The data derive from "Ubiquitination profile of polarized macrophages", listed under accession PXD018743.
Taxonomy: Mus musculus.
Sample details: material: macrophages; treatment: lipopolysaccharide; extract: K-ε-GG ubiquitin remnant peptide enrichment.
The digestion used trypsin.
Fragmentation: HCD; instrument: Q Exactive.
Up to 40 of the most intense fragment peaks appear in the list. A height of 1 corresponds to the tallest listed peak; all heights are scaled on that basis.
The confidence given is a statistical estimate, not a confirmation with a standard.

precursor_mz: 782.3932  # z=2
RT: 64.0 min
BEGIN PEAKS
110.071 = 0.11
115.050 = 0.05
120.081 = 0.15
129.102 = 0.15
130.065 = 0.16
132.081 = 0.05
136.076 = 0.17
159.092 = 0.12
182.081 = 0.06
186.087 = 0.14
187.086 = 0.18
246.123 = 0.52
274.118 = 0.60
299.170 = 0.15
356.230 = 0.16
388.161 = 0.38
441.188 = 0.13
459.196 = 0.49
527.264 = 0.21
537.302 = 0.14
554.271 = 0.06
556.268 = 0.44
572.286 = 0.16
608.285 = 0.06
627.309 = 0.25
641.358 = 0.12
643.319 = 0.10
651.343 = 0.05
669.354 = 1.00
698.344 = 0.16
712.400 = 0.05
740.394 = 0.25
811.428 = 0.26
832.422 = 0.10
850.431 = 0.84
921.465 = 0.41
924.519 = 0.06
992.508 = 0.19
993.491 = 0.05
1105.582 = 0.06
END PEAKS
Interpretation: SWNALAAPSEK[+114.0429]LY
Chance of being right: 99%
Theoretical neutral mass: 1562.7729 Da
Error: -0.7 ppm
Matched intensity: 73%
Bond coverage: 8 of 12
Source protein: Cytoplasmic aconitate hydratase (Aco1, P28271)
Measured neutral mass: 1562.772 Da
Stretches of unproven order: S1-W2, P8-E10, K11-L12
Ions assigned: PSEK[+114.0429]L internal = 669.354; y6 = 850.431; b2 = 274.118; a2 = 246.123; b4 = 459.196; PSEK[+114.0429] internal = 556.268; y7 = 921.465; b3 = 388.161; y8 = 992.508; imm. Y = 136.076; K[+114.0429]L internal = 356.230; b5 = 572.286; NAL internal = 299.170; NA internal = 186.087; y3 = 537.302; b4-H2O = 441.188; imm. W = 159.092; y6-H2O = 832.422; b6 = 643.319; b5-H2O = 554.271; y9 = 1105.582; y1 = 182.081